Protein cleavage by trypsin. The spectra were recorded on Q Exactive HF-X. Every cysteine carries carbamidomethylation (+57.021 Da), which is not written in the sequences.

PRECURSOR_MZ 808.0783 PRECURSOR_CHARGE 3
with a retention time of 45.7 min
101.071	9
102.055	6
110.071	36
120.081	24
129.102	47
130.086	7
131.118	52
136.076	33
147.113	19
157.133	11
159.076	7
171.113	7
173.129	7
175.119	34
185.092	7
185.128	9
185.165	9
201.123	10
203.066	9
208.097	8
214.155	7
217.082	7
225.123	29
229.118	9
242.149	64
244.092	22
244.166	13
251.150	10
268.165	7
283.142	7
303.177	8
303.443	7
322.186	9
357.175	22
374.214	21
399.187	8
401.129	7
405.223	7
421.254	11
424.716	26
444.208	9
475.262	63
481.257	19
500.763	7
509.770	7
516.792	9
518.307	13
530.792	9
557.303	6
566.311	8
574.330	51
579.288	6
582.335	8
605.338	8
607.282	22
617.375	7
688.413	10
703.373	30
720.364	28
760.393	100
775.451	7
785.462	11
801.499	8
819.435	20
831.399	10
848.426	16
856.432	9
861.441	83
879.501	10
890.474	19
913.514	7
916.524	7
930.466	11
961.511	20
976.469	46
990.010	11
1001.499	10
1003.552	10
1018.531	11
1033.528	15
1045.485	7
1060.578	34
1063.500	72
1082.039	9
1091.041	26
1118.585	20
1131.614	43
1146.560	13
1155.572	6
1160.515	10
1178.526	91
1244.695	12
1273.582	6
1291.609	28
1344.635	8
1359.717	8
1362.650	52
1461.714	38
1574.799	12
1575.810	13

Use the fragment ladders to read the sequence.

The neutral mass of the precursor (m/z 808.0783, 3+) is 2421.213 Da.

Series: y; read from: C-terminus; start: water plus a proton (19.018):
y1 175.119: +156.101 = R
y2 303.177: +128.058 = Q
y3 374.214: +71.037 = A
y4 475.262: +101.048 = T
y5 574.330: +99.068 = V
y6 703.373: +129.043 = E
y7 760.393: +57.020 = G
y8 861.441: +101.048 = T
y9 976.469: +115.028 = D
y10 1063.500: +87.031 = S
y11 1178.526: +115.026 = D
y12 1291.609: +113.083 = L/I
y13 1362.650: +71.041 = A
y14 1461.714: +99.064 = V
y15 1574.799: +113.085 = L/I
Last y -> MH+ (whole peptide): 847.42 = a stretch of undetermined residues

The b ions, taken from the N-terminus, build up from a proton (1.007):
b2 242.149: +241.142 = tentatively L/I + Q, order unknown
b3 357.175: +115.026 = D
b4 444.208: +87.033 = S
b(n) 848.426: +404.218 = a stretch of undetermined residues
b(n) 961.511: +113.085 = L/I
b(n) 1060.578: +99.067 = V
b(n) 1131.614: +71.036 = A
b(n) 1244.695: +113.081 = L/I
b(n) 1359.717: +115.022 = D

Together the steps give (241.142 Da)DS(404.218 Da)LVALDSDTGEVTAQR, with each open stretch written as its mass. Read L as L or I.

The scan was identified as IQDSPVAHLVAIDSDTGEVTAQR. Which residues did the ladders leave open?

- IQ: calculated 241.143, observed 241.142
- PVAH: calculated 404.217, observed 404.218
The whole peptide comes to 2421.214 Da, against 2421.213 measured.

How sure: 99%
Fragment ions: 760.393 is y7, 1178.526 is y11, 861.441 is y8, 1063.500 is y10, 242.149 is b2, 475.262 is y4, 1362.650 is y13, 574.330 is y5, 976.469 is y9, 1131.614 is b11, 1461.714 is y14, 110.071 is immonium H, 1060.578 is b10, 175.119 is y1, 703.373 is y6, 225.123 is b2-NH3, 1291.609 is y12, 424.716 is b8 2+, 1091.041 is y21 2+, 244.092 is int. QD, 357.175 is b3, 374.214 is y3, 961.511 is b9, 481.257 is b9 2+, 848.426 is b8, 1033.528 is y20 2+, 518.307 is int. PVAHL, 1575.810 is y15 isotope, 1146.560 is y22-NH3 2+, 1244.695 is b12, 1574.799 is y15, 421.254 is int. VAHL, 157.133 is int. AI-CO, 990.010 is y19 2+, 251.150 is int. HL, 1160.515 is y11-H2O, 831.399 is b8-NH3, 201.123 is int. VT, 1082.039 is y21-H2O 2+, 229.118 is int. ID, 856.432 is y16 2+, 444.208 is b4, 203.066 is int. DS, 101.071 is immonium Q, 185.128 is int. AI, 530.792 is b10 2+, 322.186 is int. AHL, 566.311 is b11 2+, 399.187 is int. DSPV, 1344.635 is y13-H2O, 303.177 is y2, 1359.717 is b13, 173.129 is int. VT-CO, 171.113 is int. VA, 217.082 is int. DT, 1045.485 is y10-H2O, 159.076 is int. TG, 617.375 is int. PVAHLV, 214.155 is a2, 268.165 is int. PVA, 185.092 is int. SP, 405.223 is int. PVAH, 557.303 is y5-NH3, 102.055 is immonium E